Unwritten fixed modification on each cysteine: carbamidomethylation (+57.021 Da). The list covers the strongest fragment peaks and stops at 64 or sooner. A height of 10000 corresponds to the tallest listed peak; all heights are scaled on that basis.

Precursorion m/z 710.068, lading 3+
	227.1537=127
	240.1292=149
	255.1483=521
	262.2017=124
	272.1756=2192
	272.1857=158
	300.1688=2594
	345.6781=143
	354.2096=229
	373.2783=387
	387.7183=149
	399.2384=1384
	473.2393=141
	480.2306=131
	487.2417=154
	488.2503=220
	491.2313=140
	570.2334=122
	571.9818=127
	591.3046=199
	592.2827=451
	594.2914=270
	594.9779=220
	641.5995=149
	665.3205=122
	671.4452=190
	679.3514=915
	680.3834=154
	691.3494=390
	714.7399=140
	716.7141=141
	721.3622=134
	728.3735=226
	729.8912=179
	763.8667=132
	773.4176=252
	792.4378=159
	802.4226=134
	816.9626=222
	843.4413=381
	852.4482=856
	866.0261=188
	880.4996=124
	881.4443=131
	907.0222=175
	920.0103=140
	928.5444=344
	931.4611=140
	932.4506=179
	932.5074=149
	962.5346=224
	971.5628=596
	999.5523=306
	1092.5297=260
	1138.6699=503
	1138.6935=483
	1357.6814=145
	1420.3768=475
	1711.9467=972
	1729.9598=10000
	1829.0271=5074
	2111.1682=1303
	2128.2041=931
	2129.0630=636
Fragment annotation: 373.2783 y3; 671.4452 y6; 928.5444 y8; 1138.6935 y10; 816.9626 y15^2; 1729.9598 y16; 1829.0271 y17; 971.5628 y18^2; 300.1688 b2; 399.2384 b3; 680.3834 y12-NH3^2; 1711.9467 y16-H2O; 487.2417 b9-NH3^2; 272.1756 a2; 2128.2041 p; 592.2827 int PAANHT
Top hit: WIVPAANHTPIEQQAVLLK
Est. probability: 0.90
PTMs: none
Monoisotopic mass: 2127.1841 Da
Share of listed intensity explained: 68%
Measured neutral mass: 2127.182 Da
Stretches of unproven order: A5-T9, P10-I11, E12-Q13, Q14-V16, L17-K19

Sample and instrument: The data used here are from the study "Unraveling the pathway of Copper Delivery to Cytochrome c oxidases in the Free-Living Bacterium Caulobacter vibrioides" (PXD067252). Material from Caulobacter vibrioides NA1000 was analysed. The sample: strain: NA1000; material: whole cells. The protease here was trypsin. Acquisition was done on timsTOF Pro.